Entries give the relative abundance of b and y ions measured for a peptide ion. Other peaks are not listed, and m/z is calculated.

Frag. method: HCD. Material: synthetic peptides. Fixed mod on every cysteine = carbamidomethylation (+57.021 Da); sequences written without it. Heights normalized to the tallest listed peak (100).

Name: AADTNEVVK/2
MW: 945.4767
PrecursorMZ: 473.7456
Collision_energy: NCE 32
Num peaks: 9
143.081 61 b2
147.113 26 y1
246.181 20 y2
258.108 9 b3
345.250 11 y3
588.335 16 y5
689.383 34 y6
804.410 100 y7
875.447 21 y8

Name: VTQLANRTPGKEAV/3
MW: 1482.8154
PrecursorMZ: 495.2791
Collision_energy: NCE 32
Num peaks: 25
118.086 16 y1
189.123 15 y2
201.123 54 b2
300.671 4 y6^2+
318.166 6 y3
329.182 9 b3
429.246 3 y8^2+
442.266 2 b4
446.261 6 y4
486.267 17 y9^2+
503.282 5 y5
519.788 24 b10^2+
521.786 75 y10^2+
578.328 100 y11^2+
600.335 37 y6
642.357 61 y12^2+
648.357 2 b12^2+
683.875 12 b13^2+
692.881 68 y13^2+
701.383 5 y7
857.484 3 y8
971.527 8 y9
1038.569 3 b10
1042.564 19 y10
1155.648 9 y11

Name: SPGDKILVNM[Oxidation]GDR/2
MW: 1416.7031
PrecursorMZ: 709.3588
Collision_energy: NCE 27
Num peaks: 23
175.119 28 y1
185.092 10 b2
242.114 7 b3
347.167 6 y3
357.140 47 b4
485.235 44 b5
494.203 6 y4
531.292 24 y9^2+
588.806 16 y10^2+
598.320 55 b6
608.246 38 y5
617.316 46 y11^2+
665.843 40 y12^2+
707.314 56 y6
711.404 29 b7
810.472 22 b8
820.398 100 y7
924.515 5 b9
933.482 66 y8
1061.577 19 y9
1176.604 7 y10
1233.626 15 y11
1243.599 12 b12